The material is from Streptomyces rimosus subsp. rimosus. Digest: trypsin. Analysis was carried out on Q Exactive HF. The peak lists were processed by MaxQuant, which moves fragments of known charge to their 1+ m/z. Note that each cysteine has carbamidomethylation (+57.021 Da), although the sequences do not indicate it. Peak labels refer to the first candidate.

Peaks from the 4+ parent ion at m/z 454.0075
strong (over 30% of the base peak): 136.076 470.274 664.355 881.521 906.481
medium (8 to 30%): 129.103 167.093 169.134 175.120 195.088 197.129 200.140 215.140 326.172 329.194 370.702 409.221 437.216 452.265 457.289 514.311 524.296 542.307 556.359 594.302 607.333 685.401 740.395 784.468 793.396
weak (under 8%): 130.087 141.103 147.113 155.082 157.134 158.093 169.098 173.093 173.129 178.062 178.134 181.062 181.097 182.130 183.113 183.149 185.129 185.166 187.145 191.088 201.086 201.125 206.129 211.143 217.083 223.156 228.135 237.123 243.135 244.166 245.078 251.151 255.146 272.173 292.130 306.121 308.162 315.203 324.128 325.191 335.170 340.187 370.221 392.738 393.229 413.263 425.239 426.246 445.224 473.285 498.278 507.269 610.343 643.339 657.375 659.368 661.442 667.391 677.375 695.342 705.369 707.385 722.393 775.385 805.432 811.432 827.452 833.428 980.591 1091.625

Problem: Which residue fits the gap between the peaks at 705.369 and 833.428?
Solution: Gap 128.059: glutamine (Q), residue mass 128.059.

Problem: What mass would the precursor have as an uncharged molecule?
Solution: In daltons, 1812.001, from (m/z − 1.00728) × 4.

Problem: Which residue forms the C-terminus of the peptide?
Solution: Arginine, R.

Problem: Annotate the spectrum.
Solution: imm(Y) 136.076 | y_1-NH3 158.093 | y_1 175.120 | int PVE-H2O 308.162 | int PVE 326.172 | y_3 329.194 | b_4 370.221 | y_7++ 392.738 | int VPVE 425.239 | y_4 457.289 | a_6 514.311 | b_6-H2O 524.296 | b_6 542.307 | y_5 556.359 | y_6-H2O 667.391 | a_7 677.375 | y_6 685.401 | b_7 705.369 | y_7 784.468 | a_8 805.432 | b_8 833.428 | y_8 881.521 | y_9 980.591 | y_10-NH3 1091.625

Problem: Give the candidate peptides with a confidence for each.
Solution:
1) RVGGATYQVPVEVKPGR (secure, 98%)

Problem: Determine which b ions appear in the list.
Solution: b4, b6, b7 and b8.

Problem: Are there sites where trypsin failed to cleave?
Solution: 1, namely after R1.

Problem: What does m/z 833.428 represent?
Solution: m/z 833.428 is due to b_8, that is, the first 8 residues (RVGGATYQ), charge 1+.